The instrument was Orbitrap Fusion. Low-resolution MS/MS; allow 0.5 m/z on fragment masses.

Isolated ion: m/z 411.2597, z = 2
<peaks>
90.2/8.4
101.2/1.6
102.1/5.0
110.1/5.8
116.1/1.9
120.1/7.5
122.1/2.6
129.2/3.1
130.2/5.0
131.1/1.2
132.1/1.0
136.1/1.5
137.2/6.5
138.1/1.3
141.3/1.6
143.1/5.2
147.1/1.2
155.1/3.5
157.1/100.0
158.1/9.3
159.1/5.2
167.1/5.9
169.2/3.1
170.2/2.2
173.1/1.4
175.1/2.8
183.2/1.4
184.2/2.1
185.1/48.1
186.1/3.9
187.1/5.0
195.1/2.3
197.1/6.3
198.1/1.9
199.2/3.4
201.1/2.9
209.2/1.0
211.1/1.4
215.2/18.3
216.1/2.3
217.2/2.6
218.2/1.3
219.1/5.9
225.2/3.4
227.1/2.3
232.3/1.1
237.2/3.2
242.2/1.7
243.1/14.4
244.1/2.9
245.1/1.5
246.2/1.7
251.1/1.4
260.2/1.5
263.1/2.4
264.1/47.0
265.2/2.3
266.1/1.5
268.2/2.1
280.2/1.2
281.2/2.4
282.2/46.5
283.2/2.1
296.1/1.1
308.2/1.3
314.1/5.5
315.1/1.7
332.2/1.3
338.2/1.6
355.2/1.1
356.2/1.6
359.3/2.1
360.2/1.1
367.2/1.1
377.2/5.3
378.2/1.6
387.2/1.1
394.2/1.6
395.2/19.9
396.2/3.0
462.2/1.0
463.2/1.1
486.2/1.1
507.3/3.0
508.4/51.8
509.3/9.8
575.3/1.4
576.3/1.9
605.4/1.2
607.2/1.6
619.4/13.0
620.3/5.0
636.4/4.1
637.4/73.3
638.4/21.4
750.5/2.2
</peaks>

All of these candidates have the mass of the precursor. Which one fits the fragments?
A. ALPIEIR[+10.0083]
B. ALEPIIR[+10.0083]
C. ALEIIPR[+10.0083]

Choice C, ALEIIPR[+10.0083].

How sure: very strong
Fragment annotation: 157.1 a2, 185.1 y1 or b2, 264.1 y2-H2O, 282.2 y2, 314.1 b3, 395.2 y3, 396.2 y3 M+1, 508.4 y4, 509.3 y4 M+1, 619.4 b6-H2O or y5-H2O, 637.4 y5, 638.4 y5 M+1, 750.5 y6